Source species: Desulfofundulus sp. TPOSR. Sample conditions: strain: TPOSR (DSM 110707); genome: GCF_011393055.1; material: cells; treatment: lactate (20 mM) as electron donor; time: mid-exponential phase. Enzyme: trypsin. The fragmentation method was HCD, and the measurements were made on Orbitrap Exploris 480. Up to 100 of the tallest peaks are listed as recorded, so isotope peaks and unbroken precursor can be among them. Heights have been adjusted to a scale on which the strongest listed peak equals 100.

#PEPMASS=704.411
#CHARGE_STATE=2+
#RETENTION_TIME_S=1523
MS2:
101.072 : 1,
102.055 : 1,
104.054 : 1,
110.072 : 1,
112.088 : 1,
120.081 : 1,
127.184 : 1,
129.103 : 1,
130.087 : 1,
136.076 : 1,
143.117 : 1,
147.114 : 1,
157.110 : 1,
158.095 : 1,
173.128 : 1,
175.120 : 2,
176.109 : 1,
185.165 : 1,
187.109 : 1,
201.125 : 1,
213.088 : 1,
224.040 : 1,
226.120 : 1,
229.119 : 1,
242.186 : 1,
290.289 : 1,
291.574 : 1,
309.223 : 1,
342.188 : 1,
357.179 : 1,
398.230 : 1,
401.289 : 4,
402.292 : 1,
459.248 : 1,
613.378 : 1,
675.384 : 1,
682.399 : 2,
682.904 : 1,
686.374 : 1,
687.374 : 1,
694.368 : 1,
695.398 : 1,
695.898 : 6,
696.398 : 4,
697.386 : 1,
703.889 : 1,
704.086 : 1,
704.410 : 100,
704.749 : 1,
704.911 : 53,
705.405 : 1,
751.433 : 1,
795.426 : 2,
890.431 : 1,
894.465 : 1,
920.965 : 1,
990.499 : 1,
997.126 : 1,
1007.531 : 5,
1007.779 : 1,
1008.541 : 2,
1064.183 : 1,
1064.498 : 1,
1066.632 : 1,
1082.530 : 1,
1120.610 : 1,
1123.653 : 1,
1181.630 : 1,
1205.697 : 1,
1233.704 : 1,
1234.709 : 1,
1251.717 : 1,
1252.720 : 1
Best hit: RQGPAALTPDLLR, 99%
Mods: none; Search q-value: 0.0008; Protein match: Carbamoyl phosphate synthase large chain (carB, A0A1M6BTE4); Neutral mass: 1406.807 Da
Peak labels: 101.072 [imm(Q)], 112.088 [imm(R-NH3)], 157.110 [y1-H2O], 158.095 [y1-NH3], 175.120 [y1], 201.125 [internal-DL-CO], 213.088 [internal-PD], 226.120 [internal-GPA], 229.119 [internal-DL], 342.188 [b3], 398.230 [b8 2+], 401.289 [y3], 402.292 [y3 13C], 613.378 [y5], 695.398 [precursor-H2O 2+], 695.898 [precursor-NH3 2+], 696.398 [precursor-NH3 2+ 13C], 697.386 [y6-NH3], 704.410 [precursor 2+], 704.911 [precursor 2+ 13C], 990.499 [b10-NH3], 1007.531 [b10], 1008.541 [b10 13C], 1066.632 [y10], 1120.610 [b11], 1123.653 [y11], 1233.704 [b12], 1234.709 [b12 13C], 1251.717 [y12], 1252.720 [y12 13C]